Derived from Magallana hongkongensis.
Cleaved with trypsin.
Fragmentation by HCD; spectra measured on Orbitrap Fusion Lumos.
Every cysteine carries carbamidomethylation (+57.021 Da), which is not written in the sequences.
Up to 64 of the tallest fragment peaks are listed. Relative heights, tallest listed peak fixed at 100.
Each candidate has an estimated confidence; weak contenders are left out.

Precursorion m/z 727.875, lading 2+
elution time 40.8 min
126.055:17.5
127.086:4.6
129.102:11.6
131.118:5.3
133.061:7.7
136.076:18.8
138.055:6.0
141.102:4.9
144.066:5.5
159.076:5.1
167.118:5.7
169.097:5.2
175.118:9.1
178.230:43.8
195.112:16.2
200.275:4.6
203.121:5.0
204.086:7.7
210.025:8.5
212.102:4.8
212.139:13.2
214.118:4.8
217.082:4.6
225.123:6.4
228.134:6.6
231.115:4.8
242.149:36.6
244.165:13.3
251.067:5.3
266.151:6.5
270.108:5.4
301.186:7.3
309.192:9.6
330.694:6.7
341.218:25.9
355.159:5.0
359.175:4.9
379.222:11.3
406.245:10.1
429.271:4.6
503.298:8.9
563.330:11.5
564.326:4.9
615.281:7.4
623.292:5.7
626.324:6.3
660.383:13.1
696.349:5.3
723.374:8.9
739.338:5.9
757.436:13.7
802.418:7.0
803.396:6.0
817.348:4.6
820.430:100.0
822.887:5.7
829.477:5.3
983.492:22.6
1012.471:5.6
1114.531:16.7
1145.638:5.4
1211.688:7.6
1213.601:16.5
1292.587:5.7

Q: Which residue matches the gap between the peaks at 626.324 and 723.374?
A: Between the peaks lies a gap of 97.050, matching proline (P), for which the residue mass is 97.053.

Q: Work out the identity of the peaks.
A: 129.102 y1-H2O, 136.076 Y immonium, 167.118 PP-CO internal, 195.112 PP internal, 203.121 VM-CO internal, 212.102 PGG internal, 225.123 b2-NH3, 228.134 QV internal, 231.115 VM internal, 242.149 b2, 244.165 y2, 341.218 b3, 359.175 QVM internal, 626.324 y7, 723.374 y8, 803.396 y9-NH3, 820.430 y9, 983.492 y10, 1114.531 b11, 1213.601 y12

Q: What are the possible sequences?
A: IQVMYPPGGNGPPK (high)